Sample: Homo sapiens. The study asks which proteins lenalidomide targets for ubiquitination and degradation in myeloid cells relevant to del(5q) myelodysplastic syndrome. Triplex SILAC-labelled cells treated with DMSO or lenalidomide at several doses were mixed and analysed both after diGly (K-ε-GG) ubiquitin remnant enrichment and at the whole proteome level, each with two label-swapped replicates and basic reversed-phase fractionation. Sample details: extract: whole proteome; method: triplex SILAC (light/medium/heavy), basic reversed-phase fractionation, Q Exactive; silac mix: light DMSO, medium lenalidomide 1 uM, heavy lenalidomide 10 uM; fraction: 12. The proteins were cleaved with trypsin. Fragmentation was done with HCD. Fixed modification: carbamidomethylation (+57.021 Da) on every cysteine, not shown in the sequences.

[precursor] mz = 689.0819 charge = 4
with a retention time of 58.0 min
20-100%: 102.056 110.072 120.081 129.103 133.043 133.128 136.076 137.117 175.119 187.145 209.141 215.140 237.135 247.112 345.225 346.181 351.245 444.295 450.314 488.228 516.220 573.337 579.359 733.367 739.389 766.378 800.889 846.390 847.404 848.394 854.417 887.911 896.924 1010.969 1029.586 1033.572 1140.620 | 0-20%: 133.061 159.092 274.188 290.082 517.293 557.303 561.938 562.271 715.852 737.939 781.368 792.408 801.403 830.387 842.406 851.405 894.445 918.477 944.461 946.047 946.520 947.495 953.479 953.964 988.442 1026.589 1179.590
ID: YTNHPPALWVHNTCTLDCEVAVR
P(correct): 99%
Alternatives: none
Modified residues: only the fixed ones
Error: +4.9 ppm
Backbone bonds with an ion: 15 of 22
Protein match: Oxidoreductase NAD-binding domain-containing protein 1 (OXNAD1, Q96HP4)
Species: Homo sapiens
Neutral mass: 2752.298 Da
Stretches of unproven order: Y1-H4, P5-A7, W9-V10, H11-N12
Ion assignments:
- 848.394: y7
- 444.295: y4
- 733.367: y6
- 110.072: Imm-H
- 345.225: y3
- 573.337: y5
- 887.911: b15-18^2
- 136.076: Imm-Y
- 766.378: b13^2
- 237.135: int. VH
- 175.119: y1
- 516.220: b4
- 896.924: b15^2
- 187.145: int. TL-28
- 1010.969: b17^2
- 209.141: int. VH-28
- 133.043: Imm-C(cam)
- 846.390: b14^2
- 488.228: a4
- 247.112: b2-18
- 215.140: int. TL
- 102.056: Imm-E
- 1179.590: b10
- 715.852: b12^2
- 159.092: Imm-W
- 944.461: y8-17
- 274.188: y2
- 781.368: b7
- 290.082: int. CE
- 894.445: b8